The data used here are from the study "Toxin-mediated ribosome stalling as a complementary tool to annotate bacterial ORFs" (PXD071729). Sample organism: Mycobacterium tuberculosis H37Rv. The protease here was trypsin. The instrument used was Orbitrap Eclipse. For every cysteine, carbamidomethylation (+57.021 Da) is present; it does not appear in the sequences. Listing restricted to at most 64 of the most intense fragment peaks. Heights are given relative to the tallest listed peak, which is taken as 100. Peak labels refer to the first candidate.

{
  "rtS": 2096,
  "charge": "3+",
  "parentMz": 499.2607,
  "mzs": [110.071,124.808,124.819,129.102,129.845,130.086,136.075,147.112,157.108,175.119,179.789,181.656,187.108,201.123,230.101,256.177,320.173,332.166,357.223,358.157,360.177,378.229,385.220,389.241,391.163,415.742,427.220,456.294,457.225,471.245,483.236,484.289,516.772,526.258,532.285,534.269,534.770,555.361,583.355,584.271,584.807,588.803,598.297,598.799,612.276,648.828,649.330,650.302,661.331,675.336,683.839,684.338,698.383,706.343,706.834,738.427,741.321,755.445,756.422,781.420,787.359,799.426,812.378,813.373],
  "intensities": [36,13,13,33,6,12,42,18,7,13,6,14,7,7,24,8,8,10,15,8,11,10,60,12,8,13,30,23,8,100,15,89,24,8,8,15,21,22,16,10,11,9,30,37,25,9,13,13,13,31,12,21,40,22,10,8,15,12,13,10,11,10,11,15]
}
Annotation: immonium Y 136.075, b9++ isotope 598.799, y1-H2O 129.102, b11++ 675.336, b9++ 598.297, b4 612.276, y1 147.112, b8++ 534.269, b3 483.236, b5 741.321, y11-H2O++ 661.331, y1-NH3 130.086, y7 755.445, y7++ 378.229, y10++ 588.803, b2 320.173, y7-NH3 738.427, y2-NH3 187.108
Sequence: RYYEEAVRQPGK (99%)
Molecular formula: C66H102N20O20; Precursor mass error: +1.6 ppm; Explained intensity: 28%; Backbone bonds with an ion: 7 of 11; Protein match: Small ribosomal subunit protein uS4 (rpsD, P9WH35); Location: 69-80; Organism: Mycobacterium tuberculosis; Measured neutral mass: 1494.760 Da